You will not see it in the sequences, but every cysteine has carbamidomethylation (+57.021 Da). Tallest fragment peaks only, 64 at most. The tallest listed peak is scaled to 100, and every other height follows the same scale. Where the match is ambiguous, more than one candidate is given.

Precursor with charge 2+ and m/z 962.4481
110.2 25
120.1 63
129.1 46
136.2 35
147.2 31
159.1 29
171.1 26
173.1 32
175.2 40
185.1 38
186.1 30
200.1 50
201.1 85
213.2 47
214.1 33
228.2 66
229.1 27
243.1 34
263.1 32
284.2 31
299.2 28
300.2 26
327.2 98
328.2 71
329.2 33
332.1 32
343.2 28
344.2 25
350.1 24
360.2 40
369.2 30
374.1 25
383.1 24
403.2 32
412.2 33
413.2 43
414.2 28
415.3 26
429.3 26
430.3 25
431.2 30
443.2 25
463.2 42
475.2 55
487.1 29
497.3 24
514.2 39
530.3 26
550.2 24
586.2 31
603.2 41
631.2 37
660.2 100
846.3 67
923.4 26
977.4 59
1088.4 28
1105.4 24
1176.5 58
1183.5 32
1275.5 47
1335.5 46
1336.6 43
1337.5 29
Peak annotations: 147.2 y1; 360.2 y3; 475.2 y4; 603.2 y5; 660.2 y6; 846.3 y7; 977.4 y8; 1105.4 y9; 1176.5 y10; 1275.5 y11; 201.1 b2; 463.2 b4; 550.2 b5; 129.1 y1-18; 228.2 y2-18; 343.2 y3-17; 1088.4 y9-17; 631.2 b6-18; 173.1 a2; 120.1 F immonium; 159.1 W immonium
Proposed sequence: AEFDSVVAQMWGQDNVK (confidence 99%)
Modifications: none
Chemical formula: C84H126N22O28S
Calculated monoisotopic mass: 1922.8833 Da
Error: -0.8 ppm
Matched intensity: 41%
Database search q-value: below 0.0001
Measured neutral mass: 1922.882 Da

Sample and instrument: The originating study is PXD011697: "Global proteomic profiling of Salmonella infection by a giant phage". Taxon: Salmonella phage SPN3US. Conditions of this sample: material: cells; medium: M9CA medium with glucose. The digest was prepared with trypsin. Measured on Orbitrap Fusion Lumos. The fragment scans are low resolution (about ±0.5 m/z).